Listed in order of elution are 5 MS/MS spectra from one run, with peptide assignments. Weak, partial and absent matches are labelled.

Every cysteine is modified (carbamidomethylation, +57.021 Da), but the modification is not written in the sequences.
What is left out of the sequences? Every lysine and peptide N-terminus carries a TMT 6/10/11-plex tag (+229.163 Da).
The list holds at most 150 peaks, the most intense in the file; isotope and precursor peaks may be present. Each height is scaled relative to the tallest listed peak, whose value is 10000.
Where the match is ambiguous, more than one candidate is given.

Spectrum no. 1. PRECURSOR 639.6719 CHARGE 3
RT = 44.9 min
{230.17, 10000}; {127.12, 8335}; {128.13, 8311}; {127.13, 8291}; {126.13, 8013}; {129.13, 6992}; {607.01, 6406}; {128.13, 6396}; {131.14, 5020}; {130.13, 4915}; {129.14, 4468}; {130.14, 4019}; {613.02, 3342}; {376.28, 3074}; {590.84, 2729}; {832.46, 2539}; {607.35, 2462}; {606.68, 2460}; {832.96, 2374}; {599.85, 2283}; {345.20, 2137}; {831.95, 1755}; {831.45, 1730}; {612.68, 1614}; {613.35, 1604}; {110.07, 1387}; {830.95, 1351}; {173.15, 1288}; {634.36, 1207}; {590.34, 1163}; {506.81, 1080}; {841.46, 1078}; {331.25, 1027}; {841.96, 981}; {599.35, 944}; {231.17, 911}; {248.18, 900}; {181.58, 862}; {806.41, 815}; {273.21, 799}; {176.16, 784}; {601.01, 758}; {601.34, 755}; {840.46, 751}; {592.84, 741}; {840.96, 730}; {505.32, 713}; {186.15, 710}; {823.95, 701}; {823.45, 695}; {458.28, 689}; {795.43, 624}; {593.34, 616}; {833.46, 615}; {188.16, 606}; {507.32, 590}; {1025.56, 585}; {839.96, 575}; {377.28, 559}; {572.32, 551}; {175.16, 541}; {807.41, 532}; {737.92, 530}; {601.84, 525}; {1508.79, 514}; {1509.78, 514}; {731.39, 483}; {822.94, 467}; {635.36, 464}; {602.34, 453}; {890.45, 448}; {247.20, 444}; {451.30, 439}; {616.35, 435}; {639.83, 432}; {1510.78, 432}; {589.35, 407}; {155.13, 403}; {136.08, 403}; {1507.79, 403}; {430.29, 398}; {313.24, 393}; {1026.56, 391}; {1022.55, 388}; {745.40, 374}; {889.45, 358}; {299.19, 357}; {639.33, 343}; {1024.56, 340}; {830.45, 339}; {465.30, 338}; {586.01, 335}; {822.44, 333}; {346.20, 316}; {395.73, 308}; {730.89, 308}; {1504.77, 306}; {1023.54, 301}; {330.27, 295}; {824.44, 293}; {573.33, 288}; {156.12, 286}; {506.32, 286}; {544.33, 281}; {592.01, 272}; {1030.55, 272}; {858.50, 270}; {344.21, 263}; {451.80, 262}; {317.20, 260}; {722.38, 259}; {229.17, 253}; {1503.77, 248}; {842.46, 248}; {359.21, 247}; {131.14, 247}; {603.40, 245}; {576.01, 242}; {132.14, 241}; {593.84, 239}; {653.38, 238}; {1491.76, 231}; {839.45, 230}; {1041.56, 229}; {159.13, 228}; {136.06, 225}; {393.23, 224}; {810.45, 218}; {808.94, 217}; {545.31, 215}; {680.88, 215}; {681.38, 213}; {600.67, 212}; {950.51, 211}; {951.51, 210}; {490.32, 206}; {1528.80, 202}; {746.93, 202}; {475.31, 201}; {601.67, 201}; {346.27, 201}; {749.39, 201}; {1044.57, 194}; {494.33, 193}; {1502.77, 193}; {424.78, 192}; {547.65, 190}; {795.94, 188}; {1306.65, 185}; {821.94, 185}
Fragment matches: y1 376.28; y2 505.32; y3 634.36; y4 749.39; y5 806.41; b1 345.20; b2 458.28; b3 572.32; b4++ 465.30; y3-H2O 616.35; y6-H3PO4 889.45; y8-H3PO4++ 680.88; b5-H3PO4++ 506.81; b7-H3PO4++ 592.84; a1 317.20; a2 430.29; a3 544.33; parent-H3PO4+++ 606.68; parent+++ 639.33; cleaved tag 230.17; reporter 126.13; reporter 127.12; reporter 127.13; reporter 128.13; reporter 128.13; reporter 129.13; reporter 129.14; reporter 130.13; reporter 130.14; reporter 131.14; reporter 131.14; reporter isotope 132.14; cleaved tag isotope 231.17; b1 isotope 346.20; y1 isotope 377.28; y2 isotope 506.32; b5-H3PO4++ isotope 507.32; b3 isotope 573.33; b7-H3PO4++ isotope 593.34; b7-H3PO4++ 2nd isotope 593.84; parent-H3PO4+++ isotope 607.01; parent-H3PO4+++ 2nd isotope 607.35; y3 isotope 635.36; y8-H3PO4++ isotope 681.38; y5 isotope 807.41; y6-H3PO4 isotope 890.45
Candidate peptides: {"DINKT[+79.9663]GDEEK as its M+1 isotope": "99%"}
Precursor neutral mass: 1915.994 Da (M+1 peak)

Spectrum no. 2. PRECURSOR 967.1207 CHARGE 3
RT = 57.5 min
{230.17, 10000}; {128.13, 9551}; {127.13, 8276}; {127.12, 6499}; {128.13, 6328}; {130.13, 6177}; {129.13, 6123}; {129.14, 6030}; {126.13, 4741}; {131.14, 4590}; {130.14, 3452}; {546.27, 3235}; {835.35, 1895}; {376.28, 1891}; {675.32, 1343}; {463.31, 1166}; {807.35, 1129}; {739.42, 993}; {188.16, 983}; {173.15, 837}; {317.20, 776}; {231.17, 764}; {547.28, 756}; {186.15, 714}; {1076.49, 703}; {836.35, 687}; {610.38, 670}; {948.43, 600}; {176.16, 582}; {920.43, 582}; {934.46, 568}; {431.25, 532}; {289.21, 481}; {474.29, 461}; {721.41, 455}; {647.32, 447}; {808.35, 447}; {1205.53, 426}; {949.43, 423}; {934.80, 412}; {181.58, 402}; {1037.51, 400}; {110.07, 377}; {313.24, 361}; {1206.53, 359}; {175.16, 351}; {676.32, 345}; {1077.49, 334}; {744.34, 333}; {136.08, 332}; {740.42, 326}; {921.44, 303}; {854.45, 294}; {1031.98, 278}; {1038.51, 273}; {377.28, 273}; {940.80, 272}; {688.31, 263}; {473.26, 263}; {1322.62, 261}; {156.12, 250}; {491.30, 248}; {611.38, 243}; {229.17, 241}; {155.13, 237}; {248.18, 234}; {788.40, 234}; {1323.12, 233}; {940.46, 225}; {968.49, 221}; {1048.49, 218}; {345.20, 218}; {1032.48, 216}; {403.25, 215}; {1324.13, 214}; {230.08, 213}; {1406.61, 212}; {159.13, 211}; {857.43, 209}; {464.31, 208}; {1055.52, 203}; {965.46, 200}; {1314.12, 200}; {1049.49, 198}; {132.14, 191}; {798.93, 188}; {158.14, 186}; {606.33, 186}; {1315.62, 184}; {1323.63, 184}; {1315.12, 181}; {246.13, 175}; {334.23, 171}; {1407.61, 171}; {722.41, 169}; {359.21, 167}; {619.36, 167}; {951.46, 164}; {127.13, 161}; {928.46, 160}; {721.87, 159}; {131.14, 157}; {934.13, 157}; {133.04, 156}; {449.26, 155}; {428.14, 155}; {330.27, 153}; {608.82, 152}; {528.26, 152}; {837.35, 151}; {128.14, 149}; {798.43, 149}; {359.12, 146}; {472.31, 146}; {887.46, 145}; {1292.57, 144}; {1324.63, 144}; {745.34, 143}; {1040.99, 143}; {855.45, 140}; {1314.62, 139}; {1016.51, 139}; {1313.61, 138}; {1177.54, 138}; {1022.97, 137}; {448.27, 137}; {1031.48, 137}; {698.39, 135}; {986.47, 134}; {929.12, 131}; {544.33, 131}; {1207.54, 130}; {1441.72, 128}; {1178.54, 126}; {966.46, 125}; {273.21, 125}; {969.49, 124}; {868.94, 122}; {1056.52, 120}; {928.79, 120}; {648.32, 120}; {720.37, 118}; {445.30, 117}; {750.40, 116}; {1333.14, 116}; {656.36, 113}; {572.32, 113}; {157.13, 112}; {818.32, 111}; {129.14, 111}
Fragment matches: y1 376.28; y2 463.31; y3 610.38; y4 739.42; y5 854.45; b1 317.20; b2 431.25; b3 546.27; b4 675.32; b5 835.35; b6 948.43; b7 1076.49; b8 1205.53; b9 1292.57; b10 1406.61; y2-H2O 445.30; y4-H2O 721.41; y6-NH3 951.46; y7-H3PO4 1037.51; y10-H3PO4++ 798.43; b3-H2O 528.26; b5-NH3 818.32; b14-H3PO4++ 1031.48; a1 289.21; a2 403.25; a4 647.32; a5 807.35; a6 920.43; a7 1048.49; a8 1177.54; parent-H3PO4+++ 934.13; internal-NDE 359.12; imm. C(cam) 133.04; cleaved tag 230.17; reporter 126.13; reporter 127.12; reporter 127.13; reporter 127.13; reporter 128.13; reporter 128.13; reporter 128.14; reporter 129.13; reporter 129.14; reporter 129.14; reporter 130.13; reporter 130.14; reporter 131.14; reporter 131.14; reporter isotope 132.14; cleaved tag isotope 231.17; y1 isotope 377.28; y2 isotope 464.31; b3 isotope 547.28; y3 isotope 611.38; a4 isotope 648.32; b4 isotope 676.32; y4-H2O isotope 722.41; y4 isotope 740.42; y10-H3PO4++ isotope 798.93; a5 isotope 808.35; b5 isotope 836.35; b5 2nd isotope 837.35; y5 isotope 855.45; a6 isotope 921.44; parent-H3PO4+++ isotope 934.46; parent-H3PO4+++ 2nd isotope 934.80; b6 isotope 949.43; b14-H3PO4++ isotope 1031.98; b14-H3PO4++ 2nd isotope 1032.48; y7-H3PO4 isotope 1038.51; a7 isotope 1049.49; b7 isotope 1077.49; a8 isotope 1178.54; b8 isotope 1206.53; b8 2nd isotope 1207.54; b10 isotope 1407.61
Candidate peptides: {"SNDECIQESNKS[+79.9663]NDEFSK as its M+1 isotope": "99%"}
Precursor neutral mass: 2898.340 Da (M+1 peak)

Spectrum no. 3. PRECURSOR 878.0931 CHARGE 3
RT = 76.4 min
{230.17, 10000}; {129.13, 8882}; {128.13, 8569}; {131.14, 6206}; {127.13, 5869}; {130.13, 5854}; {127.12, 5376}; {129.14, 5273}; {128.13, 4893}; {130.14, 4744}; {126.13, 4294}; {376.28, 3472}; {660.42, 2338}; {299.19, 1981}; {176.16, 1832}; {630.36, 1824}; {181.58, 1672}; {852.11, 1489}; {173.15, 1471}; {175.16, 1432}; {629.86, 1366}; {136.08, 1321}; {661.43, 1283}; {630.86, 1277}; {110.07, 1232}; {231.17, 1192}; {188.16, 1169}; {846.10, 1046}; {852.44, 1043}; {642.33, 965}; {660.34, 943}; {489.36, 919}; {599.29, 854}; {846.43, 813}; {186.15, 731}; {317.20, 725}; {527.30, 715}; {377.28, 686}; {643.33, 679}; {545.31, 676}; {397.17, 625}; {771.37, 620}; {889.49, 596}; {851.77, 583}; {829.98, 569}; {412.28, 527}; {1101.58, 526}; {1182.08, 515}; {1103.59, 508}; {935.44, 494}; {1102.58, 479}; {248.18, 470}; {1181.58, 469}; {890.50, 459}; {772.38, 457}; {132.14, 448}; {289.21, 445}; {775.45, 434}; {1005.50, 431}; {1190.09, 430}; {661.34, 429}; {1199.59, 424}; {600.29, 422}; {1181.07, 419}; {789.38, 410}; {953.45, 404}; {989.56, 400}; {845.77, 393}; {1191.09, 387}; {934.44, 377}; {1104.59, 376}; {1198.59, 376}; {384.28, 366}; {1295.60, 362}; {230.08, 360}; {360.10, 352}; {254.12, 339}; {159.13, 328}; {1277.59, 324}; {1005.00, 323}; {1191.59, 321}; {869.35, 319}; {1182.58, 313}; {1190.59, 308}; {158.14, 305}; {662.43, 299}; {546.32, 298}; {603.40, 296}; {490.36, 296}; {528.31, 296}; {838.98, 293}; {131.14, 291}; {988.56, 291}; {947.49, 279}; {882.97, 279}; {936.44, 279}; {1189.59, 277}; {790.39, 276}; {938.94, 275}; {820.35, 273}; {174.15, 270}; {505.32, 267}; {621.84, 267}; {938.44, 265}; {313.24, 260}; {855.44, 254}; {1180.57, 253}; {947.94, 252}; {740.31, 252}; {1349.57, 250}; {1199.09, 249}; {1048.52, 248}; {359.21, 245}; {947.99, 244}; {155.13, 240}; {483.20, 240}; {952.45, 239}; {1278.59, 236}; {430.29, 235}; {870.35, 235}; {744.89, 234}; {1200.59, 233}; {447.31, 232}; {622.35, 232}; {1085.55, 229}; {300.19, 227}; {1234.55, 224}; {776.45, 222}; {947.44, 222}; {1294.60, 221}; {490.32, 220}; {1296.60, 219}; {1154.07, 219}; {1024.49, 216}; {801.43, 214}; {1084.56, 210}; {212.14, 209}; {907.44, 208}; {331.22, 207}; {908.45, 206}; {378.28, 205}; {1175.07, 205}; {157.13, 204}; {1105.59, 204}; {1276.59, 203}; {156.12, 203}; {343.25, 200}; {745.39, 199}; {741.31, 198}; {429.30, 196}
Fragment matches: y1 376.28; y2 489.36; y3 603.40; y4 660.42; y5 775.45; y6 889.49; y7 988.56; y9++ 629.86; b1 317.20; b2 430.29; b3 545.31; b4 660.34; b5 789.38; b2-H2O 412.28; b3-H2O 527.30; b4-H2O 642.33; b5-H2O 771.37; a1 289.21; internal-DDE 360.10; imm. Y 136.08; cleaved tag 230.17; reporter 126.13; reporter 127.12; reporter 127.13; reporter 128.13; reporter 128.13; reporter 129.13; reporter 129.14; reporter 130.13; reporter 130.14; reporter 131.14; reporter 131.14; reporter isotope 132.14; cleaved tag isotope 231.17; y1 isotope 377.28; y1 2nd isotope 378.28; y2 isotope 490.36; b3-H2O isotope 528.31; b3 isotope 546.32; y9++ isotope 630.36; y9++ 2nd isotope 630.86; b4-H2O isotope 643.33; b4 isotope 661.34; y4 isotope 661.43; y4 2nd isotope 662.43; b5-H2O isotope 772.38; y5 isotope 776.45; b5 isotope 790.39; y6 isotope 890.50
Candidate peptides: {"SIDDEY[+79.9663]INDNRVNN[+0.9840]GNIK": "90%"}
Precursor neutral mass: 2631.257 Da

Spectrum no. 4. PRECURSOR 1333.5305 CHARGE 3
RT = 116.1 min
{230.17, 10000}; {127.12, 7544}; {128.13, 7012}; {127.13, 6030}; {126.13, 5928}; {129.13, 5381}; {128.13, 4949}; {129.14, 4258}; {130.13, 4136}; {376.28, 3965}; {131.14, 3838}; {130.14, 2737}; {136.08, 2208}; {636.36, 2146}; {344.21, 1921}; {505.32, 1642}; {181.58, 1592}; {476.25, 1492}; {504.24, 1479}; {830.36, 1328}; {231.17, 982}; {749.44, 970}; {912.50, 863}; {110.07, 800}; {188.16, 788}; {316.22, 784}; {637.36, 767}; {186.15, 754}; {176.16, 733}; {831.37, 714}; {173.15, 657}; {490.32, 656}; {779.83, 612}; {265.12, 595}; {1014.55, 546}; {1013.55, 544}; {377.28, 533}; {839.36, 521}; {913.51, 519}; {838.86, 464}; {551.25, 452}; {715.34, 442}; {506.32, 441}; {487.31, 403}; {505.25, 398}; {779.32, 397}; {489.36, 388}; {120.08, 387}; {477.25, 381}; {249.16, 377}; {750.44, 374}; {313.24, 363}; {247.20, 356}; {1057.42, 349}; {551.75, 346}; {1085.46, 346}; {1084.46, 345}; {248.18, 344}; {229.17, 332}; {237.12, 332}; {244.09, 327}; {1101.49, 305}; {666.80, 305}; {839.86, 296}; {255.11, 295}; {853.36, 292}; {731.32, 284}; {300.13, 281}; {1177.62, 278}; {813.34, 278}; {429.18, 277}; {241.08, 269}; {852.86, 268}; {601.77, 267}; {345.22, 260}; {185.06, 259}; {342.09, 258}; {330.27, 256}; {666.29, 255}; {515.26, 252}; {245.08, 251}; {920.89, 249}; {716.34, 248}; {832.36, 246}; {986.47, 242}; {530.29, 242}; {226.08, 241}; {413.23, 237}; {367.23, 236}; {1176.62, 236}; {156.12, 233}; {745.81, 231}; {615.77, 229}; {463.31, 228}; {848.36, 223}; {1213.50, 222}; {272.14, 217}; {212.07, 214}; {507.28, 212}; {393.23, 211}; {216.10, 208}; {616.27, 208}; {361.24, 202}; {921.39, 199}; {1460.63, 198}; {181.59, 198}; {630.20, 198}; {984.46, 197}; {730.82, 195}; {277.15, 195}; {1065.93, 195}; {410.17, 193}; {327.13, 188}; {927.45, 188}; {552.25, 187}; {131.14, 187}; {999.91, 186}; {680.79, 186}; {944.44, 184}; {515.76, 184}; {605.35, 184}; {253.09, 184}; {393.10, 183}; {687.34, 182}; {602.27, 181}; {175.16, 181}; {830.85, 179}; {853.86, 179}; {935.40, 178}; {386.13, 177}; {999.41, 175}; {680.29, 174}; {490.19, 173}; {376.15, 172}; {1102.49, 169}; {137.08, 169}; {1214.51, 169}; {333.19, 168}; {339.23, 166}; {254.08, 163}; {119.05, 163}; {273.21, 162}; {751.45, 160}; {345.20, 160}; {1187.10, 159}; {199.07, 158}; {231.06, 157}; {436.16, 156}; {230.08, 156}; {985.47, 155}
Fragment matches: y1 376.28; y2 505.32; y3 636.36; y4 749.44; y5 912.50; y6 1013.55; y6++ 507.28; y7 1176.62; b1 344.21; b2 504.24; b4 715.34; b5 830.36; b6 986.47; b7 1101.49; b7++ 551.25; b8++ 615.77; b9++ 680.29; y2-H2O 487.31; b5-NH3 813.34; b7-NH3 1084.46; b8-NH3 1213.50; b11-H3PO4++ 779.32; b12-H3PO4++ 852.86; a1 316.22; a2 476.25; a4 687.34; internal-NE-CO 216.10; internal-NE-H2O 226.08; internal-ND 230.08; internal-DD 231.06; internal-YT-CO 237.12; internal-NE 244.09; internal-DE 245.08; internal-YI-CO 249.16; internal-YT 265.12; internal-DR 272.14; internal-YI 277.15; internal-PND 327.13; imm. F 120.08; imm. Y 136.08; cleaved tag 230.17; reporter 126.13; reporter 127.12; reporter 127.13; reporter 128.13; reporter 128.13; reporter 129.13; reporter 129.14; reporter 130.13; reporter 130.14; reporter 131.14; reporter 131.14; imm. Y isotope 137.08; cleaved tag isotope 231.17; b1 isotope 345.22; y1 isotope 377.28; a2 isotope 477.25; b2 isotope 505.25; y2 isotope 506.32; b7++ isotope 551.75; b7++ 2nd isotope 552.25; b8++ isotope 616.27; y3 isotope 637.36; b9++ isotope 680.79; b4 isotope 716.34; y4 isotope 750.44; y4 2nd isotope 751.45; b11-H3PO4++ isotope 779.83; b5 isotope 831.37; b5 2nd isotope 832.36; b12-H3PO4++ isotope 853.36; b12-H3PO4++ 2nd isotope 853.86; y5 isotope 913.51; y6 isotope 1014.55; b7-NH3 isotope 1085.46; b7 isotope 1102.49; y7 isotope 1177.62; b8-NH3 isotope 1214.51
Candidate peptides: {"NCPNDRDEEES[+79.9663]FYEDDS[+79.9663]SNEYTYIMEK as its M+1 isotope": "35%", "NCPNDRDEEES[+79.9663]FYEDDSS[+79.9663]NEYTYIMEK as its M+1 isotope": "35%", "NCPNDRDEEES[+79.9663]FY[+79.9663]EDDSSNEYTYIMEK as its M+1 isotope": "20%"}
Precursor neutral mass: 3997.570 Da (M+1 peak)

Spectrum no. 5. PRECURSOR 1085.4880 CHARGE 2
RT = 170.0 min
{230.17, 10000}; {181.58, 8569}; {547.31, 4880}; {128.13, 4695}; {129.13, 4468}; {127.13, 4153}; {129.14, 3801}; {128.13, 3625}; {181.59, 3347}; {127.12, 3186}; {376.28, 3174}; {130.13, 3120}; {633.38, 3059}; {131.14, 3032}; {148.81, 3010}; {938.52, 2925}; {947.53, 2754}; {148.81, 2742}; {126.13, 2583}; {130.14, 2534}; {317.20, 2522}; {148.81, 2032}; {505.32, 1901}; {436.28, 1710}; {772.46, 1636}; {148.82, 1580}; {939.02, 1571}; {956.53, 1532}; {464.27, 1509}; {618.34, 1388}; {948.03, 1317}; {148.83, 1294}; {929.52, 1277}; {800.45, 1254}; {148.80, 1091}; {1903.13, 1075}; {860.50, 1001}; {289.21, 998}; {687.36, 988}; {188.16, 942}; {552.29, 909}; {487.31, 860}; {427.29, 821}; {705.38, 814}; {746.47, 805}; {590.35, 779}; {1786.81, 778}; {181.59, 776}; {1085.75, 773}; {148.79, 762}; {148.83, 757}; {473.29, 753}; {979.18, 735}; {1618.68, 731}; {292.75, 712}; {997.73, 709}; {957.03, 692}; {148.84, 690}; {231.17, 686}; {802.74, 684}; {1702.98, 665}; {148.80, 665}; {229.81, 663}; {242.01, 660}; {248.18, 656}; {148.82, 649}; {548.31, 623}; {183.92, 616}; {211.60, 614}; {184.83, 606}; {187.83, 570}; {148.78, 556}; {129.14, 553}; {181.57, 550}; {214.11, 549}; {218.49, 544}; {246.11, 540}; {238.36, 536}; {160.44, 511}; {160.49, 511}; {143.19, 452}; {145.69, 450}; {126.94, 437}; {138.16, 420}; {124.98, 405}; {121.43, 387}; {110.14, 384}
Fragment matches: y1 376.28; y2 505.32; y3 633.38; y4 746.47; y5 860.50; b1 317.20; b2 464.27; y2-H2O 487.31; y6-H3PO4 929.52; b3-H3PO4 547.31; b4-H3PO4 618.34; a1 289.21; a2 436.28; cleaved tag 230.17; reporter 126.13; reporter 127.12; reporter 127.13; reporter 128.13; reporter 128.13; reporter 129.13; reporter 129.14; reporter 129.14; reporter 130.13; reporter 130.14; reporter 131.14; cleaved tag isotope 231.17; b3-H3PO4 isotope 548.31
Candidate peptides: {"SFT[+79.9663]AS[+79.9663]LFS[+79.9663]NIQEK": "85%"}
Precursor neutral mass: 2168.961 Da

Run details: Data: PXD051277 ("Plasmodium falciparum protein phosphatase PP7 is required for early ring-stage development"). The sample was prepared from Plasmodium falciparum 3D7. Sample details: strain: 3D7 DiCre PP7-HA:loxP; material: schizonts (saponin-lysed parasite pellet); medium: RPMI 1640 with Albumax II in human erythrocytes; extract: SMOAC phosphopeptide enrichment, basic reversed-phase fractionation; tmt channels: vehicle (DMSO) vs rapamycin-induced PP7 disruption, 5 each; fraction: fraction 4. The peptides result from digestion with trypsin. For these measurements the instrument was Orbitrap Eclipse and fragmentation was done by HCD.